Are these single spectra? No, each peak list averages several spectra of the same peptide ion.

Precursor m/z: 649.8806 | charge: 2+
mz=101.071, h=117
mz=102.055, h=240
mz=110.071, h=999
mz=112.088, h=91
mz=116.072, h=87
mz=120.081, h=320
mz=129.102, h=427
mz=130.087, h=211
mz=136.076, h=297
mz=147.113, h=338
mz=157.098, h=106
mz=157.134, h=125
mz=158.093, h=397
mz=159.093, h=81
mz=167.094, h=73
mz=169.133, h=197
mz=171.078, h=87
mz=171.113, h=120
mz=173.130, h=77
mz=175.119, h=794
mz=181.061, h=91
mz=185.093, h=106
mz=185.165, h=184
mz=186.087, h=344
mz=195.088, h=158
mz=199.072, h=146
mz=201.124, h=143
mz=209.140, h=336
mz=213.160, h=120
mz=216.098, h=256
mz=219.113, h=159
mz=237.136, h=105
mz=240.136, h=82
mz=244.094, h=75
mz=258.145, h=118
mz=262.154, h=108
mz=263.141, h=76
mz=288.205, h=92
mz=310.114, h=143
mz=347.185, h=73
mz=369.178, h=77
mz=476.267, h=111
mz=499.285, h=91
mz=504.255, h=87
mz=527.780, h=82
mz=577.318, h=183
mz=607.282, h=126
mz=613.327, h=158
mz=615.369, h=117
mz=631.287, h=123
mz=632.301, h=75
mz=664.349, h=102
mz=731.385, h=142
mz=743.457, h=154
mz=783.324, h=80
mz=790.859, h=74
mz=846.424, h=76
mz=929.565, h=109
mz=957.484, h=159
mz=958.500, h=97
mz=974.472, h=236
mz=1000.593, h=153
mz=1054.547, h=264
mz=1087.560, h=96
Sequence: NAIASVKAINAAR (99%)
Chemical formula: C55H99N19O17
Matched intensity: 20%
Backbone bonds with an ion: 6 of 12
Source protein: L-serine dehydratase 1 (sdaA, P16095)
Residues: 396-408
Species: Escherichia coli
Stretches of unproven order: N1-A2, S5-V6, A8-A12
Fragment ions: 175.119 is y1+ | 158.093 is a2+ | 186.087 is b2+ | 743.457 is y7+ | 1000.593 is y10+ | 615.369 is y6+ | 929.565 is y9+ | 112.088 is immonium R-NH3 | 159.093 is a2+ isotope

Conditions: Origin (species): Escherichia coli. Fragmentation technique: HCD.